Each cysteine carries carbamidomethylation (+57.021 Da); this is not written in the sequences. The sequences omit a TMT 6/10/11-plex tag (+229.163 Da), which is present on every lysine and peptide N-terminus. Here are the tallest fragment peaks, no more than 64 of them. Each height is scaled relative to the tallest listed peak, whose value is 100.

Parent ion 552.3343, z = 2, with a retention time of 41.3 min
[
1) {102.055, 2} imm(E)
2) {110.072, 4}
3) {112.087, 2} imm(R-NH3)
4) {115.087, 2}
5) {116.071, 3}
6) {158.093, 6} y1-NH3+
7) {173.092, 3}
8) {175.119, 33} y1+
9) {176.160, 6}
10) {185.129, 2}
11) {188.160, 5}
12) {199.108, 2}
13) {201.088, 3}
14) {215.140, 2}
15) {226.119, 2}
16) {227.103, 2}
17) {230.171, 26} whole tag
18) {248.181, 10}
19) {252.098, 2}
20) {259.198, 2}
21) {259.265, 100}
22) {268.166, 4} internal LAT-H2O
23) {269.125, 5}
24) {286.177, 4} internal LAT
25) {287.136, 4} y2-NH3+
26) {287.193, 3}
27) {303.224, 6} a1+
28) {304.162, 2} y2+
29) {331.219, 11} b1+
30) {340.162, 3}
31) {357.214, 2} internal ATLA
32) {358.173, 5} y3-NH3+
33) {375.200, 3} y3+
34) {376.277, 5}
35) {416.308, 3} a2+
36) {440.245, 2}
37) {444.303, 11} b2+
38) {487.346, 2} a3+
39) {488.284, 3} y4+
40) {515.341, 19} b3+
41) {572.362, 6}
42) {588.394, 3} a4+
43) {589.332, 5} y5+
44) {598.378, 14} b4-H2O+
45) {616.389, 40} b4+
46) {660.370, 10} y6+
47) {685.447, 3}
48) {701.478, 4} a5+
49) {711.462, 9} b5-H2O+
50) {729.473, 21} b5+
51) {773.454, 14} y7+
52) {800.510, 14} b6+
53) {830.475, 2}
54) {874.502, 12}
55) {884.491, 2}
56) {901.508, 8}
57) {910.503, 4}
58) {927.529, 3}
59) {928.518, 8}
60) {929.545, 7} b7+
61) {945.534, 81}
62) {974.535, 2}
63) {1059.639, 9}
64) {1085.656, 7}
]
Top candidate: TLATLAER
P(correct): 99%
Mods: only the fixed ones; Calculated mass: 1102.6549 Da; Error: -0.8 ppm; Bonds covered: 7 of 7; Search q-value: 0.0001; Protein: Probable cytosol aminopeptidase (pepA, O32106); Residues: 484-491; Protein's organism: Bacillus subtilis; Measured neutral mass: 1102.654 Da

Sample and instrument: The biological source of the sample is Bacillus subtilis PY79. Sample details: strain: PY79; material: mature spores; extract: high pH reversed-phase peptide fraction; fraction: 4. The enzyme used for digestion was trypsin. Spectra from Orbitrap Fusion.